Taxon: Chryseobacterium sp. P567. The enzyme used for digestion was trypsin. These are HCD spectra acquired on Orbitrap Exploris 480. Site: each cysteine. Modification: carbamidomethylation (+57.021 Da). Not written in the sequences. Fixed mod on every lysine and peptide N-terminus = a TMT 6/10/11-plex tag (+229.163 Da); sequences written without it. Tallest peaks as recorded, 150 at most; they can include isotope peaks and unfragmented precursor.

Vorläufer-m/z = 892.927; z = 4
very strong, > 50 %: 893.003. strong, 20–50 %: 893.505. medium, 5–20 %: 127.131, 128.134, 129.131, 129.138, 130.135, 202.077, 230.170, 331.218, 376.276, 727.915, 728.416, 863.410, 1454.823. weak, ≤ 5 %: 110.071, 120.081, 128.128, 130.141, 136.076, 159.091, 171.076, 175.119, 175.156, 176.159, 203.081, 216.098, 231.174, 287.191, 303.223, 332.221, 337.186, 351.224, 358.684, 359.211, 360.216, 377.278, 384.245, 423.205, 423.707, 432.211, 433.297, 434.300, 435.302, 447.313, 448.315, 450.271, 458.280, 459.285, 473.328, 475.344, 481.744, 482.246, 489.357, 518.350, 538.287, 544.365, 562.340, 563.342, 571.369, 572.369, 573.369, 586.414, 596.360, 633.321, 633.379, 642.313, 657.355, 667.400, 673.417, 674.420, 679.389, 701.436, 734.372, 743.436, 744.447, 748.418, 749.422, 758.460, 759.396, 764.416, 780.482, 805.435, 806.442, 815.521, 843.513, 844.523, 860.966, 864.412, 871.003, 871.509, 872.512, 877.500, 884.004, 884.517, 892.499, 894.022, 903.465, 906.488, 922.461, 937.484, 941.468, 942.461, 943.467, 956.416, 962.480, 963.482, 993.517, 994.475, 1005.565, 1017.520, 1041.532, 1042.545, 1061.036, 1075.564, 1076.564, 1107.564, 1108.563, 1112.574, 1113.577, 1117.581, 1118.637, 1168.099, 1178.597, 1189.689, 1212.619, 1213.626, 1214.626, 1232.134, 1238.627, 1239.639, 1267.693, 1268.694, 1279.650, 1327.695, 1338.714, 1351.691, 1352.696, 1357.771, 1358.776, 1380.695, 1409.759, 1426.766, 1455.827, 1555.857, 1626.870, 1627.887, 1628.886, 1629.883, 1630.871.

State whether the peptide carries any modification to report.
No, there is none to report.

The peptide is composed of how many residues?
The peptide is 28 residues long.

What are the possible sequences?
SANMTEVLYVTDENDNYTTANSTGWDAK (99%)

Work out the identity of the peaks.
- tag reporter, 127.131
- tag reporter, 128.128
- tag reporter, 128.134
- tag reporter, 129.131
- tag reporter, 129.138
- tag reporter, 130.135
- tag reporter, 130.141
- imm. Y, 136.076
- imm. W, 159.091
- tag ion, 230.170
- tag ion isotope, 231.174
- y1, 376.276
- y1 isotope, 377.278
- y2, 447.313
- y2 isotope, 448.315
- y3, 562.340
- y3 isotope, 563.342
- b4, 633.321
- b5, 734.372
- y4, 748.418
- y4 isotope, 749.422
- y5, 805.435
- y5 isotope, 806.442
- b6, 863.410
- b6 isotope, 864.412
- y6, 906.488
- b7, 962.480
- b7 isotope, 963.482
- y7, 993.517
- b8, 1075.564
- b8 isotope, 1076.564
- y8, 1107.564
- y8 isotope, 1108.563
- y9, 1178.597
- b9, 1238.627
- b9 isotope, 1239.639
- y10, 1279.650
- y11, 1380.695
Probable co-eluting peptide: TPPAAIQLMDAAK [z=2] - y3 518.350, b4 596.360, y4 633.379, b5 667.400, y5 764.416, b6 780.482, y6 877.500, y7 1005.565, y8 1118.637, b10 1267.693, y11 1357.771, b12 1409.759, y12 1454.823